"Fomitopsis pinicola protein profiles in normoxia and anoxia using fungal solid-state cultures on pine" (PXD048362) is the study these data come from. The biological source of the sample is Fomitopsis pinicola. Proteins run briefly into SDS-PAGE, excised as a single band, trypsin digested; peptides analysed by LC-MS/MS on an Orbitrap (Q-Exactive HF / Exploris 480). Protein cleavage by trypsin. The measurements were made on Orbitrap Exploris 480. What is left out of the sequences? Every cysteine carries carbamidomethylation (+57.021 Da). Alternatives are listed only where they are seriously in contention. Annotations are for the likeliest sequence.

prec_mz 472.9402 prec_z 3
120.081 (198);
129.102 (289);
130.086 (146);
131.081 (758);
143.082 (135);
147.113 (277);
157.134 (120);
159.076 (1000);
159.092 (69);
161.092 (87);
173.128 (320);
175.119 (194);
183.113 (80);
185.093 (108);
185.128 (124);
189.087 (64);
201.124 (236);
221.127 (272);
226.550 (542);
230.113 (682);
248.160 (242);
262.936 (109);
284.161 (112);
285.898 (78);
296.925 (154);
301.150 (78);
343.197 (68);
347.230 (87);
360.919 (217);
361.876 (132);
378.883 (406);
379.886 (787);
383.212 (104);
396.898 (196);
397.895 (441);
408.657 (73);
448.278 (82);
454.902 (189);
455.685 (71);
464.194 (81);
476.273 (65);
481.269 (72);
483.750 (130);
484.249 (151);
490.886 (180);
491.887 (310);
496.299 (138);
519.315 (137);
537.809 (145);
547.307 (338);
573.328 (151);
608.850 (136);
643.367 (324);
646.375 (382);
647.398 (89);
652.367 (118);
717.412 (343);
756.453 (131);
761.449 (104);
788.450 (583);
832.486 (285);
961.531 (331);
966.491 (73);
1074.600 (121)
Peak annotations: 129.102 = y1-H2O, 130.086 = y1-NH3, 147.113 = y1, 173.128 = a2, 183.113 = b2-H2O, 201.124 = b2, 230.113 = int SAA, 248.160 = y2, 343.197 = b4, 448.278 = y4, 476.273 = b10-H2O++, 481.269 = y9++, 519.315 = y5, 537.809 = y10++, 573.328 = y11++, 608.850 = y12++, 643.367 = y13-H2O++, 647.398 = y6, 652.367 = y13++, 761.449 = y7, 832.486 = y8, 961.531 = y9, 1074.600 = y10
Candidate peptides:
1. ISAALEANKASITK (confidence 0.99)
Mods: none; Formula: C61H109N17O21; Calculated monoisotopic mass: 1415.7984 Da; Intensity explained: 32%; Backbone bonds with an ion: 12 of 13; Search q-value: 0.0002; Protein: 5-methyltetrahydropteroyltriglutamate--homocysteine S-methyltransferase (FOMPIDRAFT_1022298, S8EFF6); Protein positions: 377-390; Order not fixed by the main ion series: S11-I12